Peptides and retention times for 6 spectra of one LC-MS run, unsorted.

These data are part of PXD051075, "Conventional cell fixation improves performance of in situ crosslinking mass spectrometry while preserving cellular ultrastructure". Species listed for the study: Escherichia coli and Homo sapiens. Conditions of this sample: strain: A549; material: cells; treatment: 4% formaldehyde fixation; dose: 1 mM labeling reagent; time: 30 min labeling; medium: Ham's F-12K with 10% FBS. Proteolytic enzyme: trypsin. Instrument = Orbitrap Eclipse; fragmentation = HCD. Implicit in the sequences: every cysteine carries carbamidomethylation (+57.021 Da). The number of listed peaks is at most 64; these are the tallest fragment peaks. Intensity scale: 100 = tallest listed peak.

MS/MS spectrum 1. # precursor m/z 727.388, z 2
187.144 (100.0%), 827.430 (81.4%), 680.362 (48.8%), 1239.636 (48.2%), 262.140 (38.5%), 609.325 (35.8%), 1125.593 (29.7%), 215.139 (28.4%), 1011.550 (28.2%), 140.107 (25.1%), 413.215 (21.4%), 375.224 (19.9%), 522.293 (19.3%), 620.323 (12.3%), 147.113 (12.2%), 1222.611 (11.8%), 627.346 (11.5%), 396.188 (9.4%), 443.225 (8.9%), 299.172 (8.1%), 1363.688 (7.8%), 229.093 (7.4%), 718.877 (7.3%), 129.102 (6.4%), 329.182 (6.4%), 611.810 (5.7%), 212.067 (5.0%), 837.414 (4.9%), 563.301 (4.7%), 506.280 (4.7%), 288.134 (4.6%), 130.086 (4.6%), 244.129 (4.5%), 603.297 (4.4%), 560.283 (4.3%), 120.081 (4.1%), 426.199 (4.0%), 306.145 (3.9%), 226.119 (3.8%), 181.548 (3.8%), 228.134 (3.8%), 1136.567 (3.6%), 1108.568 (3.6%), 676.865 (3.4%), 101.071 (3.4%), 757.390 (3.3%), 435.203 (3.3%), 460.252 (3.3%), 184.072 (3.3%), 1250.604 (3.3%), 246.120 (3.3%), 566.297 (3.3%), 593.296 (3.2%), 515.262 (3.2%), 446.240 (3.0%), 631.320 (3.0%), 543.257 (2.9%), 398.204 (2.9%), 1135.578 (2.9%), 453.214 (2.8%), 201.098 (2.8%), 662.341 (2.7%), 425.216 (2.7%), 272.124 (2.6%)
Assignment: TLNNK(prop)FASFIDK
P(correct): 0.90
Alternatives: -
Labelled peaks: 120.081: immonium F, 129.102: y1-H2O, 130.086: y1-NH3, 147.113: y1, 187.144: a2, 201.098: internal-NN-CO, 215.139: b2, 228.134: internal-LN, 229.093: internal-NN, 244.129: y2-H2O, 262.140: y2, 288.134: internal-FAS-H2O, 299.172: internal-NK(prop), 306.145: internal-FAS, 329.182: b3, 375.224: y3, 413.215: internal-NNK(prop), 425.216: b4-H2O, 426.199: b4-NH3, 443.225: b4, 446.240: internal-NK(prop)F, 453.214: internal-FASF, 506.280: y8++, 522.293: y4, 560.283: internal-NNK(prop)F, 563.301: y9++, 609.325: y5, 611.810: y10-NH3++, 620.323: y10++, 627.346: b5, 676.865: y11++, 680.362: y6, 718.877: precursor-NH3++, 757.390: b6-NH3, 827.430: y7, 1011.550: y8, 1108.568: y9-NH3, 1125.593: y9, 1222.611: y10-NH3, 1239.636: y10
tR = 133.4 min

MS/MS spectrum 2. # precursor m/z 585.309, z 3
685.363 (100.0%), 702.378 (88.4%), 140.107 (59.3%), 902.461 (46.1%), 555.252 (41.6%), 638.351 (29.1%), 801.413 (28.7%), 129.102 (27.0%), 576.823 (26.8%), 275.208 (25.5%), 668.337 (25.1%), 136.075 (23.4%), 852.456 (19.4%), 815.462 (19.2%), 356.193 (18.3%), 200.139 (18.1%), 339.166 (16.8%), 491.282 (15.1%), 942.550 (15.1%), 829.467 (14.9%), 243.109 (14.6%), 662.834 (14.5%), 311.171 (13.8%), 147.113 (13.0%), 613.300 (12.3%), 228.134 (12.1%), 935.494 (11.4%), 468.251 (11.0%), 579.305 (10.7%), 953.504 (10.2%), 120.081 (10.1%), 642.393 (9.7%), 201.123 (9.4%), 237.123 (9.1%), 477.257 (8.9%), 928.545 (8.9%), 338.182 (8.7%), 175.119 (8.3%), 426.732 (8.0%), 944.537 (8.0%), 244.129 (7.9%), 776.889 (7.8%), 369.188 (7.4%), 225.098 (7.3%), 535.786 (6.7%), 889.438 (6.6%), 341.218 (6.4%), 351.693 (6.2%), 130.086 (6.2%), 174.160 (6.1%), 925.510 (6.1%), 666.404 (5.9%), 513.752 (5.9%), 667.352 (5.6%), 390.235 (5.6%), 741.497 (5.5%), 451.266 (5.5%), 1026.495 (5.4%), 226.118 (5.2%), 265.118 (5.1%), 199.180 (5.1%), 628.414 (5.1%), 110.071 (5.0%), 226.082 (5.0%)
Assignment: RPDADLK(prop)TYFTDKK
P(correct): 0.90
Alternatives: -
Labelled peaks: 120.081: immonium F, 129.102: y1-H2O, 130.086: y1-NH3, 136.075: immonium Y, 147.113: y1, 275.208: y2, 369.188: b3, 390.235: y3, 426.732: b7++, 468.251: b8-H2O++, 477.257: b8++, 491.282: y4, 555.252: b5, 579.305: precursor-H2O+++, 638.351: y5, 668.337: b6, 801.413: y6, 852.456: b7, 902.461: y7, 925.510: a8, 935.494: b8-H2O, 953.504: b8
tR = 85.5 min

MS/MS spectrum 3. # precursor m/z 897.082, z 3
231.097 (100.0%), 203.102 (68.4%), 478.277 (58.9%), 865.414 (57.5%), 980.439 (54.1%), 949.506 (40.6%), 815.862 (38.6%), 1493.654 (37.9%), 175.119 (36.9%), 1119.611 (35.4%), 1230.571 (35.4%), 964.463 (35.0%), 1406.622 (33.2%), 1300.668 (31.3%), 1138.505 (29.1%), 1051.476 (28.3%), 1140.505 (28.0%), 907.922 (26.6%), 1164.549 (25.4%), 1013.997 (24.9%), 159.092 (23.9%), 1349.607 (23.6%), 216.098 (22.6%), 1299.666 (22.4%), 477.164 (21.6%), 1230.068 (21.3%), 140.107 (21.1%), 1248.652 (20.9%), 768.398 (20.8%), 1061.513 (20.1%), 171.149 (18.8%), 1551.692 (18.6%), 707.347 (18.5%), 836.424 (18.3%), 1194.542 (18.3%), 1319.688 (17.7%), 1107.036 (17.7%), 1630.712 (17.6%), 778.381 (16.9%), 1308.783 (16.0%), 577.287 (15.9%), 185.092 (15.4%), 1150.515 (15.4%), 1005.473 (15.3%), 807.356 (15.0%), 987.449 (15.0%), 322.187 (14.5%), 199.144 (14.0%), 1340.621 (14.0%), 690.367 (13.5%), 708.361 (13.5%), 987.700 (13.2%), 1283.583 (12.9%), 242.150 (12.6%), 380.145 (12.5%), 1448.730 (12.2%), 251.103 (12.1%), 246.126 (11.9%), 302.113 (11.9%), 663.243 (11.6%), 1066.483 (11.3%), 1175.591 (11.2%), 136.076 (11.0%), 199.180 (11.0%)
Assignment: TEMDWVLK(prop)HSGPNSADSANDGFVR
P(correct): 0.90
Alternatives: -
Labelled peaks: 159.092: immonium W, 175.119: y1, 203.102: a2, 231.097: b2, 302.113: internal-DW, 322.187: internal-K(prop)H, 477.164: b4, 478.277: y4, 663.243: b5, 707.347: y6, 778.381: y7, 807.356: y16-NH3++, 815.862: y16++, 865.414: y8, 907.922: y17++, 964.463: y18++, 980.439: y9, 1005.473: y19-NH3++, 1013.997: y19++, 1051.476: y10, 1107.036: y20++, 1138.505: y11, 1164.549: y21++, 1230.068: y22++, 1230.571: y22++ iso1, 1340.621: b11, 1349.607: y13, 1406.622: y14, 1493.654: y15, 1630.712: y16
tR = 127.8 min

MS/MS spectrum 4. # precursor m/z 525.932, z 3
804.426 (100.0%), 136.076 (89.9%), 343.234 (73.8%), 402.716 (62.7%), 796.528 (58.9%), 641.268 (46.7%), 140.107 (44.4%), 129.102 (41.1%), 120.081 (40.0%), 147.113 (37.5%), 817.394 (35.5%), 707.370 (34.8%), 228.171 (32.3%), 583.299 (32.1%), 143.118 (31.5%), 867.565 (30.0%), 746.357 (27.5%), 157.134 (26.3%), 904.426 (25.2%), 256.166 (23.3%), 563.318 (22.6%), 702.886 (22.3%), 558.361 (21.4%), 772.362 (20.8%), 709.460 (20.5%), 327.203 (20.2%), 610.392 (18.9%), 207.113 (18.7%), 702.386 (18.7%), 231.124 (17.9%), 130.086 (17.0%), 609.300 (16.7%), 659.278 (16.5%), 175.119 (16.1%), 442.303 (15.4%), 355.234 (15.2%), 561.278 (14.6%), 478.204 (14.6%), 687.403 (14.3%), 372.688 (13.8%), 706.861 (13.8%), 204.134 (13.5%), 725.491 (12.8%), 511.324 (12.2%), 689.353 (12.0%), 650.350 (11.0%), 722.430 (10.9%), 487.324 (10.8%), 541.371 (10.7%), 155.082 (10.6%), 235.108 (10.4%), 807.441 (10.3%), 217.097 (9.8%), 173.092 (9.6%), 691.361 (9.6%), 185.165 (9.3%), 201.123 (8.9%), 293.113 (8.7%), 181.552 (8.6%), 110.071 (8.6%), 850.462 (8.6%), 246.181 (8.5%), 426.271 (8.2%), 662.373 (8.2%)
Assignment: YN(deam)DKHIPGSPFTAK
P(correct): 0.98
Alternatives: -
Labelled peaks: 110.071: immonium H, 120.081: immonium F, 129.102: y1-H2O, 130.086: y1-NH3, 136.076: immonium Y, 147.113: y1, 201.123: y2-NH3, 402.716: y8++, 563.318: y5, 641.268: b5-H2O, 650.350: y6, 659.278: b5, 706.861: y13++, 707.370: y7, 772.362: b6, 804.426: y8
tR = 59.1 min

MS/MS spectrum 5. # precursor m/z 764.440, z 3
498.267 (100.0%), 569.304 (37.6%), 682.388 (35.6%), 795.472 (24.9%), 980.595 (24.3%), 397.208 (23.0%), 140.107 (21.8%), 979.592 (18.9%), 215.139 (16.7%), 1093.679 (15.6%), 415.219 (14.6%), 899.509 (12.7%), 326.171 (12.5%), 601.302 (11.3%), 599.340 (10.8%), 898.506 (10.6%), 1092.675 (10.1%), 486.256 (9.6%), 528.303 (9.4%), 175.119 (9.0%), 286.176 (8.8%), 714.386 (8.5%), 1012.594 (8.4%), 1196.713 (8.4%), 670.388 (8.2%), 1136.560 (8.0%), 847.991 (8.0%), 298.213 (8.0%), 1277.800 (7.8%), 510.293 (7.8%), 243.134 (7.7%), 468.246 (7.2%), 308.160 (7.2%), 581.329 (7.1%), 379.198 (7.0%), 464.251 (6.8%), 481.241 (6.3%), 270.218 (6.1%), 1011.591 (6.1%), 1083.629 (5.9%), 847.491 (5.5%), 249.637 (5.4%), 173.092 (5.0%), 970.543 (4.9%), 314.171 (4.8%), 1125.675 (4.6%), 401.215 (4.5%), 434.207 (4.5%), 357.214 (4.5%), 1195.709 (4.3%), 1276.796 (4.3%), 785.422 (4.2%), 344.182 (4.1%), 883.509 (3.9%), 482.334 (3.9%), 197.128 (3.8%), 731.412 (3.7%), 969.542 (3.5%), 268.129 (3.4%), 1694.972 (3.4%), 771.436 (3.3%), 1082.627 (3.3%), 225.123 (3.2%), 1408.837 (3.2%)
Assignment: EITALAPSTMK(prop)IK(prop)IIAPPER
P(correct): 0.90
Alternatives: -
Labelled peaks: 173.092: internal-TA, 175.119: y1, 215.139: a2, 225.123: b2-H2O, 243.134: b2, 249.637: y4++, 270.218: internal-K(prop)I-CO, 286.176: internal-ITA, 298.213: internal-K(prop)I, 326.171: b3-H2O, 344.182: b3, 357.214: internal-TALA, 397.208: b4-H2O, 401.215: y3, 415.219: b4, 481.241: y4-NH3, 482.334: internal-K(prop)IK(prop), 498.267: y4, 510.293: b5-H2O, 528.303: b5, 569.304: y5, 581.329: b6-H2O, 599.340: b6, 601.302: internal-PSTMK(prop), 682.388: y6, 714.386: internal-PSTMK(prop)I, 795.472: y7, 979.592: y8, 1092.675: y9, 1276.796: y10
tR = 171.5 min

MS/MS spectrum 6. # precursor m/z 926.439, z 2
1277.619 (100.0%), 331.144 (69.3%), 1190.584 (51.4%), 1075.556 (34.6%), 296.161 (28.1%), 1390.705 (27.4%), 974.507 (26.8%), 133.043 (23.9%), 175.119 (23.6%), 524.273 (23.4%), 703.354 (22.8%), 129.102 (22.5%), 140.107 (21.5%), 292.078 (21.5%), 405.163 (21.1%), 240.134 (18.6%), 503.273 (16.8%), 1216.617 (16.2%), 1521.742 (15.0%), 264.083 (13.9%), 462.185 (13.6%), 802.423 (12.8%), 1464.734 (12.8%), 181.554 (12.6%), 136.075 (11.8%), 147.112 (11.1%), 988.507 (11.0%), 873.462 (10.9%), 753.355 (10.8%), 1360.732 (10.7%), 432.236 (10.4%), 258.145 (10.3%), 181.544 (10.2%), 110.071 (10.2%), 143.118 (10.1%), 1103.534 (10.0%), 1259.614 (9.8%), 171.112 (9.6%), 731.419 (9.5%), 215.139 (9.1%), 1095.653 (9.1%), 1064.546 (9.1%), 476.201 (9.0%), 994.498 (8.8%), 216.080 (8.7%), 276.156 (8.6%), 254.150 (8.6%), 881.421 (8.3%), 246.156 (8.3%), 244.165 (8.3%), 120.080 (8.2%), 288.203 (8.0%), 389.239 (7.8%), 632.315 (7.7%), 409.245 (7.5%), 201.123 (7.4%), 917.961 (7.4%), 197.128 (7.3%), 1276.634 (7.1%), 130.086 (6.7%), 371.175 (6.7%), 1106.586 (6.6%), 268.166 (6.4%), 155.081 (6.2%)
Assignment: AVCMLSN(deam)TTAVAEAWAR
P(correct): 0.99
Alternatives: -
Labelled peaks: 133.043: immonium C(cam), 143.118: a2, 171.112: b2, 175.119: y1, 201.123: internal-LS, 246.156: y2, 264.083: internal-CM-CO, 292.078: internal-CM, 331.144: b3, 405.163: internal-CML, 432.236: y3, 462.185: b4, 503.273: y4, 632.315: y5, 703.354: y6, 802.423: y7, 873.462: y8, 974.507: y9, 1075.556: y10, 1190.584: y11, 1259.614: y12-H2O, 1277.619: y12, 1390.705: y13, 1521.742: y14
tR = 143.5 min